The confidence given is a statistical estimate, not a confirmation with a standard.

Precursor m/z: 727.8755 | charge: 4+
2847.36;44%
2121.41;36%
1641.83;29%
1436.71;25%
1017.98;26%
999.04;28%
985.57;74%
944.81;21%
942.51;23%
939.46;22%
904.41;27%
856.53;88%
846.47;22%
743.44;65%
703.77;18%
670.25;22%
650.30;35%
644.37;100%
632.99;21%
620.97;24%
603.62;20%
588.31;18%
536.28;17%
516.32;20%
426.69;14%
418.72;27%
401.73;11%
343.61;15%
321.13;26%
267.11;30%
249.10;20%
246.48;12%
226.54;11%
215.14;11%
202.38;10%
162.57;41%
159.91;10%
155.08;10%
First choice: EHYEEPKLEAVRDNNVELVQDILR
Estimated probability: 0.90
Mods: none | Formula: C126H202N36O43 | Precursor error: +0.1 ppm | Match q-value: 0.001 | From protein: MAGUK p55 subfamily member 2-like isoform X1 (LOC113111909, A0A6P6QHI1) | Location: 61-84 | Measured neutral mass: 2907.473 Da | Stretches of unproven order: E1-H2, Y3-V16, D21-R24
Explained peaks: 249.10 (b_2-18) | 267.11 (b_2) | 516.32 (y_4) | 644.37 (y_5) | 670.25 (b_5-18) | 743.44 (y_6) | 856.53 (y_7) | 904.41 (b_15-17^2+) | 985.57 (y_8) | 1017.98 (b_17-18^2+)

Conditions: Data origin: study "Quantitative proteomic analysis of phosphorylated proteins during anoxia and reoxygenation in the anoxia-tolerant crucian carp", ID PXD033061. The sample under study is from Carassius carassius. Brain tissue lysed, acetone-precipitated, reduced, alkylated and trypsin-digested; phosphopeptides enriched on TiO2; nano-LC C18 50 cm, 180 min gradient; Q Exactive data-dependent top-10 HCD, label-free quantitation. Sample conditions: material: brain; extract: phosphopeptides (TiO2 enrichment). The protease used was trypsin. For these measurements the instrument was Q Exactive.